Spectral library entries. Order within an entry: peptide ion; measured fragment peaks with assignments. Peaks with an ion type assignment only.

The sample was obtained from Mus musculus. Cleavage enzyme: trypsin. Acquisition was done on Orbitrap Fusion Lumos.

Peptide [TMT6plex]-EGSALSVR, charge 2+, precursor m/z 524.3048
158.093,25% y1-NH3
175.119,100% y1
230.171,66% cleaved tag
257.161,7% y2-NH3
331.219,18% a1
359.214,25% b1
474.305,4% y4
503.268,12% b3
515.299,11% precursor-H2O^2
546.309,12% a4
556.293,9% b4-H2O
574.304,78% b4
659.392,5% a5
687.388,21% b5
689.395,47% y7
746.426,4% a6
756.410,16% b6-H2O
774.420,24% b6
Confidence in the match: highly likely

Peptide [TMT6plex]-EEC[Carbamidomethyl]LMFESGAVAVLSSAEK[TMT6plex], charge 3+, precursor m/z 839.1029
120.081,49% imm. F
143.118,8% AV-CO internal
171.113,7% AV internal
201.124,3% LS internal
216.098,5% SGA internal
230.171,43% cleaved tag
277.119,14% FE internal
359.213,4% b1
376.276,37% y1
403.162,5% EC[Carbamidomethyl]L internal
408.160,5% MFE internal
487.308,4% y2-H2O
488.257,5% b2
505.319,23% y2
576.357,20% y3
648.287,33% b3
663.389,20% y4
732.411,4% y5-H2O
733.376,9% a4
750.420,34% y5
761.371,55% b4
863.505,16% y6
864.417,7% a5
892.412,100% b5
962.572,7% y7
1011.485,3% a6
1015.596,3% y8-H2O
1033.614,5% y8
1034.611,6% y8 M+1
1039.480,24% b6
1168.522,11% b7
1255.555,4% b8
1312.578,4% b9
1383.611,9% b10
Confidence in the match: almost certain

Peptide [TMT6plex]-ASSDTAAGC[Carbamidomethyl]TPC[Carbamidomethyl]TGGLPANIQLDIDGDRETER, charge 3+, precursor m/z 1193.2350
133.043,16% imm. C(cam)
141.103,13% PA-CO internal
158.093,14% y1-NH3
169.097,26% PA internal
175.119,73% y1
230.096,15% PC[Carbamidomethyl]-CO internal
230.171,89% cleaved tag
258.091,23% PC[Carbamidomethyl] internal
273.213,30% a1
283.141,51% PAN internal
301.208,38% b1
304.162,15% y2
337.167,12% y5-NH3^2
345.681,43% y5^2
359.140,10% C[Carbamidomethyl]TP internal
360.245,10% a2
388.240,20% b2
396.224,18% LPAN internal
405.210,29% y3
431.705,100% y7^2
516.243,17% y4-H2O
534.253,46% y4
545.761,21% y9^2
590.299,98% b4
673.332,35% b5-H2O
690.353,19% y5
691.348,61% b5
734.391,14% a6
744.374,11% b6-H2O
762.384,71% b6
833.421,54% b7
844.392,11% y7-H2O
845.377,40% y7-NH3
862.402,15% y7
890.443,46% b8
960.402,14% y8-NH3
1022.480,29% a9
1050.473,37% b9
1072.504,11% y9-H2O
1123.525,13% a10
1151.522,22% b10
1188.511,13% y10-NH3
Confidence in the match: almost certain

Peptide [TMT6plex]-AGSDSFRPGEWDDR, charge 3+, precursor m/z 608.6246
120.081,24% imm. F
158.093,13% y1-NH3
159.092,11% imm. W
175.119,100% y1
230.171,62% cleaved tag
273.120,10% y2-NH3
273.213,7% a1
284.125,9% PGE internal
290.147,88% y2
301.208,11% b1
358.229,5% b2
391.210,5% SFR internal
437.689,5% y7^2
445.262,5% b3
475.750,10% b7^2
560.289,51% b4
585.232,6% PGEWD internal
591.254,8% y4
617.308,12% b10^2
619.326,4% a5
629.311,5% b5-H2O
632.791,11% y10^2
647.322,23% b5
700.260,5% PGEWDD internal
767.861,21% b12^2
777.318,11% y6
825.373,6% b13^2
874.371,40% y7
933.465,8% b7-NH3
Confidence in the match: almost certain